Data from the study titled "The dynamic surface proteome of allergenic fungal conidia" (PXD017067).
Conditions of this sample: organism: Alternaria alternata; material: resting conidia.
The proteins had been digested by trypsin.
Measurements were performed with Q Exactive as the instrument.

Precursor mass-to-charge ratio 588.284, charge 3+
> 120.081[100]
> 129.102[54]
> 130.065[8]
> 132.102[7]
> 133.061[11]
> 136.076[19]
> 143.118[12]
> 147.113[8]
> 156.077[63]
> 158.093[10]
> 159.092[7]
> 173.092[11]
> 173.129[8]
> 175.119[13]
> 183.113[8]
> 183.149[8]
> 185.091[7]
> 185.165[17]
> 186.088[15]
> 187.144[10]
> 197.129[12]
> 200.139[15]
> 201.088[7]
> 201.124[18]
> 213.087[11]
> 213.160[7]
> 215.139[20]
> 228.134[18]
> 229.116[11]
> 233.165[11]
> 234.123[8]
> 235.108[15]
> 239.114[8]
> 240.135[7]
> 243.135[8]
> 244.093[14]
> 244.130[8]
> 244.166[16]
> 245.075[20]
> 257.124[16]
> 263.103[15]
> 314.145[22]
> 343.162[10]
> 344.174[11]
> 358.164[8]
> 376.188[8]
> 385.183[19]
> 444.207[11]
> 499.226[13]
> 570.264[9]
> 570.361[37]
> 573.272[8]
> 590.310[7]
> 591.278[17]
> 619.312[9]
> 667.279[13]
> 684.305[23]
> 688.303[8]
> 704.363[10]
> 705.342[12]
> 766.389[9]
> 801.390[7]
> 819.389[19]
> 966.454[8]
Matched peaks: 156.08 (y1+ +H), 257.12 (y2+ +T), 314.15 (y3+ +G), 385.18 (y4+ +A), 499.23 (y5+ +N), 570.26 (y6+ +A), 684.31 (y7+ +N), 201.09 (b2+ +AE), 444.21 (b4+ +KD), 591.28 (b5+ +F), 704.36 (b6+ +I), 819.39 (b7+ +D), 966.45 (b8+ +F), 239.11 (y2-H2O+), 667.28 (y7-NH3+), 573.27 (b5-H2O+), 344.17 (b6-NH3++), 173.09 (a2+), 158.09 (NA-CO internal), 186.09 (NA internal), 200.14 (IN-CO internal), 201.12 (ID-CO internal), 228.13 (IN internal), 229.12 (ID internal), 235.11 (DF-CO internal), 244.13 (KD internal), 263.10 (DF internal), 376.19 (DFI internal), 120.08 (imm F)
Putative peptide: AEKDFIDFINANAGTH - 99%
Modifications: none | Cleavages seen: 13 of 15 | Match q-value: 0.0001 | Measured neutral mass: 1761.830 Da | Termini: one end was not made by the enzyme